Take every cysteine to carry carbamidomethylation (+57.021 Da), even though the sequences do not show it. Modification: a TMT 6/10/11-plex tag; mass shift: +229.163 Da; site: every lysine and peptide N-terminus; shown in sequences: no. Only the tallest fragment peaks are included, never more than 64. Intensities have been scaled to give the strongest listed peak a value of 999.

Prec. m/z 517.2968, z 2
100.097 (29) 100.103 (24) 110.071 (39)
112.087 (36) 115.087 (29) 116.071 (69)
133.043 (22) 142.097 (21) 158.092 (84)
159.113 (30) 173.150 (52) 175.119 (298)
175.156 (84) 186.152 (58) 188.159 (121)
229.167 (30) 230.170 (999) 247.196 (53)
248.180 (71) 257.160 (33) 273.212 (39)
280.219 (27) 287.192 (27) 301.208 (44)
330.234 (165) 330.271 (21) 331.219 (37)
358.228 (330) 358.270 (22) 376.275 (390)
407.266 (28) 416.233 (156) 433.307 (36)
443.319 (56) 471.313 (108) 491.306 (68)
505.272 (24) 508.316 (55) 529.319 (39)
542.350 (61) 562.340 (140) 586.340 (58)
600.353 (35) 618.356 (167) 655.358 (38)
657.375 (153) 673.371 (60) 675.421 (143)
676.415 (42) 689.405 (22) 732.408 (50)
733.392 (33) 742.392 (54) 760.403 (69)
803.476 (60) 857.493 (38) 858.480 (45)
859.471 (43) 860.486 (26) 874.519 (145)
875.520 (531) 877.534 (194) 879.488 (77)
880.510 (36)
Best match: ADLGSSVR
Conf.: almost certain
Mods: only the fixed ones
Formula: C40[13C]4H77N12[15N]O15
Precursor error: +2.3 ppm
Cleavages seen: 7 of 7
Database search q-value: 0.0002
From protein: Polymeric immunoglobulin receptor (PIGR, A0A9L0T780)
Observed mass: 1032.579 Da
Peptide ends: one end was not made by the enzyme
Residues whose order the peaks leave open: none
Fragment annotation: 112.09 imm. R-NH3 | 158.09 y(1)-NH3 | 175.12 y(1) | 230.17 whole tag | 257.16 y(2)-NH3 | 273.21 a(1) | 301.21 b(1) | 416.23 b(2) | 505.27 y(5) | 529.32 b(3) | 586.34 b(4) | 618.36 y(6) | 655.36 b(5)-H2O | 673.37 b(5) | 732.41 a(6) | 742.39 b(6)-H2O | 760.40 b(6) | 859.47 b(7)

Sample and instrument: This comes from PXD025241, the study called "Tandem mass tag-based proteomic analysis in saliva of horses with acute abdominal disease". Species: Equus caballus. The enzyme used for digestion was trypsin. These spectra were measured on Q Exactive Plus.